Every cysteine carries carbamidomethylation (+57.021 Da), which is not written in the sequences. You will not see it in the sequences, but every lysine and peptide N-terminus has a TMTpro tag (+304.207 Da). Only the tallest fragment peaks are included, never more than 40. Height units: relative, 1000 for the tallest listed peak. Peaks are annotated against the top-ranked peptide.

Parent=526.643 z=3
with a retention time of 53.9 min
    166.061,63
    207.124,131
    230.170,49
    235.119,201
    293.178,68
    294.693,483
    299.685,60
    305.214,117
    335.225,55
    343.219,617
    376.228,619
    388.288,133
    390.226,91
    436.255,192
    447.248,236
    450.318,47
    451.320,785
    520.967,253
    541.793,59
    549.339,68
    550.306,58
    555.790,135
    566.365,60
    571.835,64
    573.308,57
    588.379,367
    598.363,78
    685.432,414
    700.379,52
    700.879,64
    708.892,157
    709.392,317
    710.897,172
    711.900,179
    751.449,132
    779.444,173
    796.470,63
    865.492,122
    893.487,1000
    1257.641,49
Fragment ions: 207.124 internal-PH-CO, 235.119 internal-PH, 294.693 y2²⁺, 305.214 whole tag, 343.219 y3²⁺, 436.255 b1, 451.320 y1, 520.967 prec-NH3³⁺, 549.339 b2, 555.790 b7-NH3²⁺, 571.835 y7²⁺, 588.379 y2, 685.432 y3, 751.449 a4, 779.444 b4, 865.492 a5, 893.487 b5
Top candidate: MLT(-h2o)FNPHK
Confidence: 90%
Bonds covered: 6 of 7 | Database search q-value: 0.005 | Precursor neutral mass: 1576.907 Da | Order not fixed by the main ion series: T3-F4

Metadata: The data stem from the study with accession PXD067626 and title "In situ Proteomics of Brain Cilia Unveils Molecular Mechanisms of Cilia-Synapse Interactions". In terms of species, the sample is from Mus musculus. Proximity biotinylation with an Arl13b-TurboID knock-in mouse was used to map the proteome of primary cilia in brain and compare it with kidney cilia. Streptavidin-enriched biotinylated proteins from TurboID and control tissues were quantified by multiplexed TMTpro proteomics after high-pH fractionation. Recorded for this sample: extract: streptavidin-enriched biotinylated proteins; fraction: fraction 11. Protein digestion was performed with trypsin. Note that fragmentation was by HCD.